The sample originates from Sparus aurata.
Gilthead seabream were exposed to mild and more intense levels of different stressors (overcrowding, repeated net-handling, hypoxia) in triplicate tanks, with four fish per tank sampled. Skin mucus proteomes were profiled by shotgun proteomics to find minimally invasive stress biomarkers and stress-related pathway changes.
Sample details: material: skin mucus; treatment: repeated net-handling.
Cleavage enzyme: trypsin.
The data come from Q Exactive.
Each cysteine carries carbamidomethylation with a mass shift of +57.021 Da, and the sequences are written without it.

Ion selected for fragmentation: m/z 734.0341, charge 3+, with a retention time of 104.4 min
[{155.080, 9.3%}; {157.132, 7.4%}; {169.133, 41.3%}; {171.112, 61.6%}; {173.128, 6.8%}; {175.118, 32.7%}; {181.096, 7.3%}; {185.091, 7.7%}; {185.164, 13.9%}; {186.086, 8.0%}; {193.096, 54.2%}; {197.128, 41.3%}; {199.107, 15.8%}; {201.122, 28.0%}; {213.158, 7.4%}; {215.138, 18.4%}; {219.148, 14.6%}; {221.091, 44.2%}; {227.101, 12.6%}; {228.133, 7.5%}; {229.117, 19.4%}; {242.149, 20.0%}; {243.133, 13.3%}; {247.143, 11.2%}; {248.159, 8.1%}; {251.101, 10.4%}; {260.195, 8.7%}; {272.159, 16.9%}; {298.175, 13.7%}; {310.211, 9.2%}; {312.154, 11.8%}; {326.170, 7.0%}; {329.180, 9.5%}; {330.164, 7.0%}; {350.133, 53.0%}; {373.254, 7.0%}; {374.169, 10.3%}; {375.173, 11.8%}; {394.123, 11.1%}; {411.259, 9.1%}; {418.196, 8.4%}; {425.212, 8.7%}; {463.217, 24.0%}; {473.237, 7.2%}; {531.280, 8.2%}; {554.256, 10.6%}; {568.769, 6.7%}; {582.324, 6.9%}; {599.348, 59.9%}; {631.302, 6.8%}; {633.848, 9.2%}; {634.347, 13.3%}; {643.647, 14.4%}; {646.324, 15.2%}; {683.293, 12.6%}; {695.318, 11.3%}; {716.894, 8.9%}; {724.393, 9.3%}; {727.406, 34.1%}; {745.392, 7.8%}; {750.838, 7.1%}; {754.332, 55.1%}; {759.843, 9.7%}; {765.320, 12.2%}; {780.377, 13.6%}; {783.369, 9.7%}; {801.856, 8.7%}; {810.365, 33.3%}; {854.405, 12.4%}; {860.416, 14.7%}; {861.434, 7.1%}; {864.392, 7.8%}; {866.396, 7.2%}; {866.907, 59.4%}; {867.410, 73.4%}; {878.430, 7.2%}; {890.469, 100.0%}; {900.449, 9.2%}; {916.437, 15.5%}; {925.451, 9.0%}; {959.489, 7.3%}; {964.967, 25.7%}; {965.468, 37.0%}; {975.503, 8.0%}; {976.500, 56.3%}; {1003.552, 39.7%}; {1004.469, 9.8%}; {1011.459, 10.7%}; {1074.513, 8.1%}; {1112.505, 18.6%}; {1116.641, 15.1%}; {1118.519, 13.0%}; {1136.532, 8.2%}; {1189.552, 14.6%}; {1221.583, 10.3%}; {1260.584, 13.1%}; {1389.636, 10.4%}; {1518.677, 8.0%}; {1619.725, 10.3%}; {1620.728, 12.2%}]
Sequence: AVTPVLTEEAANHIAEEYSR
Match probability: 99%
Chemical formula: C95H150N26O34; Error: -0.1 ppm; Backbone bonds with an ion: 17 of 19; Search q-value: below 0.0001; Protein's organism: Sparus aurata; Residues whose order the peaks leave open: A1-V2, Y18-S19
Assigned peaks: 171.112: b2 | 175.118: y1 | 272.159: b3 | 298.175: internal-VTP | 310.211: internal-PVL | 411.259: internal-TPVL | 425.212: y3 | 554.256: y4 | 643.647: y17+++ | 683.293: y5 | 695.318: y12++ | 750.838: y13-H2O++ | 754.332: y6 | 759.843: y13++ | 801.856: y14-NH3++ | 810.365: y14++ | 866.907: y15++ | 867.410: y7 | 916.437: y16++ | 964.967: y17++ | 965.468: y17++ M+1 | 1004.469: y8 | 1118.519: y9 | 1189.552: y10 | 1260.584: y11 | 1389.636: y12 | 1518.677: y13 | 1619.725: y14 | 1620.728: y14 M+1